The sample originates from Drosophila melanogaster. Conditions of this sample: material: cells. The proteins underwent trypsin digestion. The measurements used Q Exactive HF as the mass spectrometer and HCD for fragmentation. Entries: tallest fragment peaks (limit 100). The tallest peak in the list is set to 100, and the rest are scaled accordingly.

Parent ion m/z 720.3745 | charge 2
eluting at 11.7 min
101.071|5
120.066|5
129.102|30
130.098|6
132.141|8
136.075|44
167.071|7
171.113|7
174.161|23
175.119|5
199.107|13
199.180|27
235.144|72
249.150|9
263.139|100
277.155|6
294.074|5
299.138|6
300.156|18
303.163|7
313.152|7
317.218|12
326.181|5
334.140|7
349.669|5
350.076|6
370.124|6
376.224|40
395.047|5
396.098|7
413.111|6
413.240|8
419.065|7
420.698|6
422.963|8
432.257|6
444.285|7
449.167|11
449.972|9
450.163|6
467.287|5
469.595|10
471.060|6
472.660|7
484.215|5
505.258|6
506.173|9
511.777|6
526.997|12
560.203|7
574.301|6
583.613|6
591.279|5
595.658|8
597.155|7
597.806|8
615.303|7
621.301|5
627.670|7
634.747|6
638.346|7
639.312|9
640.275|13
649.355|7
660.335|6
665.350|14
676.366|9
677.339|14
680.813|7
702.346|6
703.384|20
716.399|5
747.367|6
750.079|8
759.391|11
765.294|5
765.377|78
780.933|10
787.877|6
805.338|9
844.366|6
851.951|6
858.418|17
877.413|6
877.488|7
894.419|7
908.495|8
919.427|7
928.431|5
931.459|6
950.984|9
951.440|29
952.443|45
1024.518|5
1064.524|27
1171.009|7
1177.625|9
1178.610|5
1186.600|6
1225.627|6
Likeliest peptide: VYLIGEP[Oxidation]GYDGIK
Confidence: medium, 70%
Fragment ions: 129.102 [y1-H2O]; 136.075 [immonium Y]; 235.144 [a2]; 263.139 [b2]; 300.156 [int IGE]; 317.218 [y3]; 334.140 [int P[Oxidation]GY]; 376.224 [b3]; 413.240 [int LIGE]; 449.167 [int P[Oxidation]GYD]; 747.367 [y7-H2O]; 765.377 [y7]; 894.419 [y8]; 951.440 [y9]; 1064.524 [y10]